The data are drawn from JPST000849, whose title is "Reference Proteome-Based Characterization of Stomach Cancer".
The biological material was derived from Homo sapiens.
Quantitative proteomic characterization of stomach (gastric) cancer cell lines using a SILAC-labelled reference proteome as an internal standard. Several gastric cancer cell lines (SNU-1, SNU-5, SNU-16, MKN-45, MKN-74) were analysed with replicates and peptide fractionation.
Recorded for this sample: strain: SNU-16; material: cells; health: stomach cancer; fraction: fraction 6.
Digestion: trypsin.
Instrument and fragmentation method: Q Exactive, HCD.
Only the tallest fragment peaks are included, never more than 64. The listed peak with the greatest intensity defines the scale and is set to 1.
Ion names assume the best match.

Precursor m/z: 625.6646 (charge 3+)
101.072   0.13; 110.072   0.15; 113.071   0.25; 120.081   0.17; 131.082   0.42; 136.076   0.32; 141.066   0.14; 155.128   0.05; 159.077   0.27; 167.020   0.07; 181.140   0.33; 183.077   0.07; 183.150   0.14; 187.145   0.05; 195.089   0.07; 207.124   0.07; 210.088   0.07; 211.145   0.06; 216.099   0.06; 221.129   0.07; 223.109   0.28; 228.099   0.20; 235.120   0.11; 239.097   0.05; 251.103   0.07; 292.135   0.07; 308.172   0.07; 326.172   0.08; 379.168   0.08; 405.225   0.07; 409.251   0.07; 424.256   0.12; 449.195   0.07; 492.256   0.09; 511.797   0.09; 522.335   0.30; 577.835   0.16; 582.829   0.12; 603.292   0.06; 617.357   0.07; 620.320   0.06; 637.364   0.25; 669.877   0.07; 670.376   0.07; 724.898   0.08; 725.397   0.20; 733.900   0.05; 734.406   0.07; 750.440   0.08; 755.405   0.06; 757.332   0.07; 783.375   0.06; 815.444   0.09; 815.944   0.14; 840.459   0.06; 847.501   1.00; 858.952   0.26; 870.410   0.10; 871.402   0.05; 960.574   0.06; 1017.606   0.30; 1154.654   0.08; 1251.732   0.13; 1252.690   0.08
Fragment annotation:
imm(Q) 101.07
imm(H) 110.07
a2 131.08
imm(Y) 136.08
b2-H2O 141.07
b2 159.08
y1 181.14
int IP-CO 183.15
int HG 195.09
int PH-CO 207.12
int IP 211.15
int QS 216.10
int SY-CO 223.11
b3-H2O 228.10
int PH 235.12
int SY 251.10
int HGI 308.17
int PID 326.17
int PHGI 405.23
y3 409.25
y7 2+ 424.26
b9-H2O 2+ 449.20
y4 522.34
y10 2+ 577.84
y11-H2O 2+ 617.36
y5 637.36
y12 2+ 669.88
y12 2+ 13C 670.38
y13-H2O 2+ 724.90
y13-NH3 2+ 725.40
y13 2+ 733.90
y13 2+ 13C 734.41
y6 750.44
y14 2+ 815.44
y14 2+ 13C 815.94
y7 847.50
y15 2+ 858.95
y8 960.57
y9 1017.61
y10 1154.65
y11 1251.73
Hits:
1. GTSYQSPHGIPIDLLDR(+6): confident, 99%
Formula: C76[13C]6H129N23O27 | Monoisotopic mass: 1873.9630 Da | Backbone bonds with an ion: 14 of 16 | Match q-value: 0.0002 | Protein: RuvB-like 2 (RUVBL2, Q9Y230) | Location: 337-353 | Species: Homo sapiens | Stretches of unproven order: G1-T2, L15-D16